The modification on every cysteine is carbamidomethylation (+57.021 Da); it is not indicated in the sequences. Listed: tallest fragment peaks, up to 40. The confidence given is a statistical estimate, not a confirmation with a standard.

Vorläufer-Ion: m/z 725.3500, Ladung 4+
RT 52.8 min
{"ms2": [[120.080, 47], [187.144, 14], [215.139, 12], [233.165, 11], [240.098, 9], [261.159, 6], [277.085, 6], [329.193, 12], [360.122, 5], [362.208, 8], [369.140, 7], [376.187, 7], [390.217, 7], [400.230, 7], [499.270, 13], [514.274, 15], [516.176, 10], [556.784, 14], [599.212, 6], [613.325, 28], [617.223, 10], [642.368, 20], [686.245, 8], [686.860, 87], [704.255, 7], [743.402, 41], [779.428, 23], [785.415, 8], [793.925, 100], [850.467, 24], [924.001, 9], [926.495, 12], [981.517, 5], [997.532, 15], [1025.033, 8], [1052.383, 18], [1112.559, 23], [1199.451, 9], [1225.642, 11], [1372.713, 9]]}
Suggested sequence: EQEM(ox)TSQSDFITLFIDAFHKNAPGR
How sure: 0.99
Mods: oxidation on M4
Formula: C127H192N34O42S
Calculated mass: 2897.3654 Da
Intensity explained: 97%
Cleavages seen: 16 of 24
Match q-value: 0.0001
Measured neutral mass: 2897.371 Da
Labelled peaks:
- y3+, 329.19
- y4+, 400.23
- y5+, 514.27
- y6+, 642.37
- y7+, 779.43
- y7++, 390.22
- y8+, 926.50
- y9+, 997.53
- y9++, 499.27
- y10+, 1112.56
- y10++, 556.78
- y11+, 1225.64
- y11++, 613.33
- y12+, 1372.71
- y12++, 686.86
- y13++, 743.40
- y14++, 793.93
- y15++, 850.47
- y16++, 924.00
- y17++, 981.52
- y18++, 1025.03
- b9+, 1052.38
- b10+, 1199.45
- y14-NH3++, 785.42
- b2-H2O+, 240.10
- b3-H2O+, 369.14
- b4-H2O+, 516.18
- b5-H2O+, 617.22
- b6-H2O+, 704.26
- internal-IT-CO, 187.14
- internal-IT, 215.14
- internal-FI-CO, 233.17
- internal-FI, 261.16
- internal-EM(ox), 277.09
- internal-FIT, 362.21
- internal-DFI, 376.19
- imm F, 120.08

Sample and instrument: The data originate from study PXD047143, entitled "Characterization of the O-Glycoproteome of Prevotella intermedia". The origin of the sample is Prevotella intermedia ATCC 25611 = DSM 20706. Conditions of this sample: strain: ATCC 25611. Digestion protease: trypsin. These spectra were measured on Orbitrap Fusion Lumos.